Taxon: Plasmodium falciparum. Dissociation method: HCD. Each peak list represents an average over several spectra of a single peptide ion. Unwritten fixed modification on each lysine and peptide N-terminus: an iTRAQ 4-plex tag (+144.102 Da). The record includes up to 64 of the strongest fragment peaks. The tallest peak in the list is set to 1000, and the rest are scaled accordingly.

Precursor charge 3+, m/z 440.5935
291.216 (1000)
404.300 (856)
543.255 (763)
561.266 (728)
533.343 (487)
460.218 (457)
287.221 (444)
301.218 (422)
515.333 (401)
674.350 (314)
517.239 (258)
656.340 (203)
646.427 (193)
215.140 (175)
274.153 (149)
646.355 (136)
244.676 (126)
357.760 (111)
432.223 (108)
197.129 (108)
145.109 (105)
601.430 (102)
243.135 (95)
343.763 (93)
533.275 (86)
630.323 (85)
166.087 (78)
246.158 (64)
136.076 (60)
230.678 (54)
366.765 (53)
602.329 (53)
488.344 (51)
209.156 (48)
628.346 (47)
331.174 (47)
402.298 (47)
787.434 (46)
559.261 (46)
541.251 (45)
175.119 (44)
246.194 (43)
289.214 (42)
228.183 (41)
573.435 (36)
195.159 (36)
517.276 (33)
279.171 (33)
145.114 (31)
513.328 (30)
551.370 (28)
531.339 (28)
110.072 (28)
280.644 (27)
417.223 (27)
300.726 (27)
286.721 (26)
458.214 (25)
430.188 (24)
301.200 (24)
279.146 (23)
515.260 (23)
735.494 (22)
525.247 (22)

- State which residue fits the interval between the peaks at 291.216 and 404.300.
  Gap of 113.084 observed, consistent with residue mass 113.084 for leucine or isoleucine (L/I).

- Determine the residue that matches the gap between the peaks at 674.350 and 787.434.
  A residue mass of 113.084, that of leucine or isoleucine (L/I), matches the observed gap of 113.084.

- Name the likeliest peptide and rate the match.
  1. EGETIIELK: 0.99

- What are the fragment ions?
  145.109 whole tag
197.129 TI-H2O internal
215.140 TI internal
243.135 IE internal
246.158 a1
274.153 b1
291.216 y1
331.174 b2
404.300 y2
432.223 a3
460.218 b3
515.333 y3-H2O
533.275 a4
533.343 y3
543.255 b4-H2O
561.266 b4
646.355 a5
646.427 y4
656.340 b5-H2O
674.350 b5
787.434 b6

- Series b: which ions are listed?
  b1, b2, b3, b4, b5 and b6.

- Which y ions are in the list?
  y1, y2, y3 and y4.